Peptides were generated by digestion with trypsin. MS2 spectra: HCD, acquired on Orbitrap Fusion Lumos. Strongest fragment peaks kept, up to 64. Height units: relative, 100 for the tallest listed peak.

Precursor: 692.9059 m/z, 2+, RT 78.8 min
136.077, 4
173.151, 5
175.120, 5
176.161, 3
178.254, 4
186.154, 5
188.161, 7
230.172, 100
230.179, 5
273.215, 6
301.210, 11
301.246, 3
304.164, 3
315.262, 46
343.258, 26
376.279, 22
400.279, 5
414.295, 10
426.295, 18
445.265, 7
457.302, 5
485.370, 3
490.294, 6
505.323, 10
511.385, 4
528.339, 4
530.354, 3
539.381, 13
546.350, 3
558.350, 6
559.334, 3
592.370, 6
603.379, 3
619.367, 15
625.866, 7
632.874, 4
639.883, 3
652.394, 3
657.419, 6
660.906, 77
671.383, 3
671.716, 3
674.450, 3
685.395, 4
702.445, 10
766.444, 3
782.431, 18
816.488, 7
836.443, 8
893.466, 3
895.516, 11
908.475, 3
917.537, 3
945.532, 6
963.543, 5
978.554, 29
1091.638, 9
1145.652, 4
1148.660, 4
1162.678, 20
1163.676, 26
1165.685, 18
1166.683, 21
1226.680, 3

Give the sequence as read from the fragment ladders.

Precursor record: m/z 692.9059 | charge 2+ | neutral mass 1383.797 Da.

y series, reading in from the C-terminus, initial value water plus a proton (19.018):
y1 376.279: +357.261 = K(+229.16)
y2 505.323: +129.044 = E
y3 619.367: +114.044 = N
y4 782.431: +163.064 = Y
y5 895.516: +113.085 = L/I
Whole peptide (MH+) minus the last y ion: 489.29 = possibly L/I + M(+15.99), or P + Y, after taking off the terminal +229.16

Reading from the N-terminal end, the b series starts at a proton (1.007):
b1 343.258: +342.251 = L/I with the terminal +229.16
b2 490.294: +147.036 = M(+15.99)
b3 603.379: +113.085 = L/I
b4 766.444: +163.065 = Y
Step from the final b ion to the whole peptide (MH+ - H2O): 600.35 = an open gap

So the match is (tmt)-IM(ox)LYNEK(tmt), and its mass works out to 1383.784 Da. The steps do not tell L from I, so the letters chosen there are not shown by the ladders.

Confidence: 99%
Fragment matches:
y1: 376.279
y2: 505.323
y3: 619.367
y4: 782.431
y5: 895.516
b1: 343.258
b2: 490.294
b3: 603.379
b4: 766.444
y6-CH4SO: 978.554
b2-CH4SO: 426.295
b3-CH4SO: 539.381
b4-CH4SO: 702.445
b5-CH4SO: 816.488
b6-CH4SO: 945.532
a1: 315.262
parent-CH4SO^2: 660.906
imm. Y: 136.077
tag ion: 230.172